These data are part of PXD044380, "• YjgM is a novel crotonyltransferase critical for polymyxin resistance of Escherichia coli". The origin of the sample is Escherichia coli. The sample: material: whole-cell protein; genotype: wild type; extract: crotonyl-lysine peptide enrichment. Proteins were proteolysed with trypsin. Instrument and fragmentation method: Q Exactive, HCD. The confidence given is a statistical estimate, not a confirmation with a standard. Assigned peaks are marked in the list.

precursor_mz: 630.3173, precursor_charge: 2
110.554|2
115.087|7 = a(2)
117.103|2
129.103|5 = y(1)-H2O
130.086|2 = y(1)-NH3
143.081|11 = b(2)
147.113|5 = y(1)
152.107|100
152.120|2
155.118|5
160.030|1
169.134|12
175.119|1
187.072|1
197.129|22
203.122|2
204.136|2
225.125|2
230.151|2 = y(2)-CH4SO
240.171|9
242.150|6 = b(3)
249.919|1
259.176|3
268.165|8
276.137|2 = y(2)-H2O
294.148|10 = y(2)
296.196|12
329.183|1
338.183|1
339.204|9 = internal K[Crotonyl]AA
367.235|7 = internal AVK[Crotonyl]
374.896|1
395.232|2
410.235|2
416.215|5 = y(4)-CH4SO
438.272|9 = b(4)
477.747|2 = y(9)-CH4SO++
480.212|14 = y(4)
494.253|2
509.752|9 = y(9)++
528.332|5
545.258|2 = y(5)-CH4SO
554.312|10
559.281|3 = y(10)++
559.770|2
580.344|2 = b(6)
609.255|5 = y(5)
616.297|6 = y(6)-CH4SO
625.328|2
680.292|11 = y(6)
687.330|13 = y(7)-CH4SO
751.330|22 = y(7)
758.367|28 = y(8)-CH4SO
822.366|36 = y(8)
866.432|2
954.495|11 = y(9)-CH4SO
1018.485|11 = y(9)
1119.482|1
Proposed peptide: AAVK[Crotonyl]AAAEGEM[Oxidation]K 0.99
Theoretical neutral mass: 1258.6227 Da | Precursor mass error: -2.1 ppm | Intensity explained: 54% | Cleavages seen: 9 of 11 | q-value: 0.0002 | Source protein: Glyceraldehyde-3-phosphate dehydrogenase A (gapA, P0A9B4) | Organism: Escherichia coli | Residues whose order the peaks leave open: G9-E10